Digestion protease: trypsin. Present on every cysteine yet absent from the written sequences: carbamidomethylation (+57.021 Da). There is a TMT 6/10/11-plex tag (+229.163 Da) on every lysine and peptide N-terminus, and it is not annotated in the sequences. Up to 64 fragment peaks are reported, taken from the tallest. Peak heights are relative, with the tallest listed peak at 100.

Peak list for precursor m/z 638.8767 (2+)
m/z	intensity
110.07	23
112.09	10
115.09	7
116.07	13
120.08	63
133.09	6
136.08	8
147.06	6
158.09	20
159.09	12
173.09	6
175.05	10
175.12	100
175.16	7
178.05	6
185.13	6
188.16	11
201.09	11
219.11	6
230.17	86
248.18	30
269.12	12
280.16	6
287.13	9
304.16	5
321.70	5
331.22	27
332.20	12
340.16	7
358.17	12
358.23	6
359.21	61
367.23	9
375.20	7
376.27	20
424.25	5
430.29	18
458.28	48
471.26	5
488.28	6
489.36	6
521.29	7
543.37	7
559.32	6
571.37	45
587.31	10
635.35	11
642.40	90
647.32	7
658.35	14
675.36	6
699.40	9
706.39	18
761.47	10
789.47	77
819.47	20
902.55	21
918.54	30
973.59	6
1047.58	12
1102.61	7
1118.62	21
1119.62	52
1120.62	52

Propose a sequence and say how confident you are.
* EVIAFLAER - secure, 99%

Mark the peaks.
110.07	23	?
112.09	10	Imm-R-NH3
115.09	7	?
116.07	13	?
120.08	63	Imm-F
133.09	6	?
136.08	8	?
147.06	6	?
158.09	20	y1-NH3
159.09	12	?
173.09	6	AE-CO internal
175.05	10	?
175.12	100	y1
175.16	7	?
178.05	6	?
185.13	6	IA internal
188.16	11	?
201.09	11	AE internal
219.11	6	AF internal
230.17	86	cleaved tag
248.18	30	?
269.12	12	?
280.16	6	?
287.13	9	y2-NH3
304.16	5	y2
321.70	5	?
331.22	27	a1
332.20	12	IAF internal
340.16	7	?
358.17	12	y3-NH3
358.23	6	?
359.21	61	b1
367.23	9	?
375.20	7	y3
376.27	20	?
424.25	5	?
430.29	18	a2
458.28	48	b2
471.26	5	y4-NH3
488.28	6	y4
489.36	6	?
521.29	7	?
543.37	7	a3
559.32	6	?
571.37	45	b3
587.31	10	?
635.35	11	y5
642.40	90	b4
647.32	7	?
658.35	14	?
675.36	6	?
699.40	9	?
706.39	18	y6
761.47	10	a5
789.47	77	b5
819.47	20	y7
902.55	21	b6
918.54	30	y8
973.59	6	b7
1047.58	12	?
1102.61	7	?
1118.62	21	?
1119.62	52	?
1120.62	52	?

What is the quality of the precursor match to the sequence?
From the calculated m/z, 638.8768, an error of -0.1 ppm follows.

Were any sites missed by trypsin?
There are none.

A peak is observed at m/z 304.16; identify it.
Ion y2 is the peak at m/z 304.16: the last 2 residues (ER), charge 1+.

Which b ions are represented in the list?
b1, b2, b3, b4, b5, b6 and b7.